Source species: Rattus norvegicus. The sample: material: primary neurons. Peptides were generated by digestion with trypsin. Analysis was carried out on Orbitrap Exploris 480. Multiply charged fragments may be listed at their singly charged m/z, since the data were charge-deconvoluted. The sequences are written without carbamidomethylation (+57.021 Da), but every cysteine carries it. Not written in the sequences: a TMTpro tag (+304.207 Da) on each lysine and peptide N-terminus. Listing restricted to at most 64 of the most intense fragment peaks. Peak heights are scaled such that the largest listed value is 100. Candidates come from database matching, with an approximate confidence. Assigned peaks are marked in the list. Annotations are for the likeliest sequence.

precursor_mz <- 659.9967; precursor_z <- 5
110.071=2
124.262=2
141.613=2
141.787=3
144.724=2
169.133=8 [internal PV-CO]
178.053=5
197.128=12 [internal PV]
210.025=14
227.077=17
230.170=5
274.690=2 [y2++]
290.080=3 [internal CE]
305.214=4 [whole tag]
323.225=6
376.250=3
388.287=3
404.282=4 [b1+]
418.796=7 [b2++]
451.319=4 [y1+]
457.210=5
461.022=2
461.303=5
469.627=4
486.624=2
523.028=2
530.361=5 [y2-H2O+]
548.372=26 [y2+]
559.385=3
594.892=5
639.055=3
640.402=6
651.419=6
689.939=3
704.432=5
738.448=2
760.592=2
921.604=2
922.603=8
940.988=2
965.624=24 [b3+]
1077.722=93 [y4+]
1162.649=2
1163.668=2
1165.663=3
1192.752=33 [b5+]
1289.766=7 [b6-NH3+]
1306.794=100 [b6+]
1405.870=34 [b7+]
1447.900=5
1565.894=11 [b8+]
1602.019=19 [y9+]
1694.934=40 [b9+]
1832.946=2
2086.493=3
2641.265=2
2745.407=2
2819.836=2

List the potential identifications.
- VKELNNVCEPVVTQPKPK (confidence 99%)

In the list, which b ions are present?
b1, b2, b3, b5, b6, b7, b8 and b9.

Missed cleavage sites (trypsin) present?
Missed sites: 1, after K2.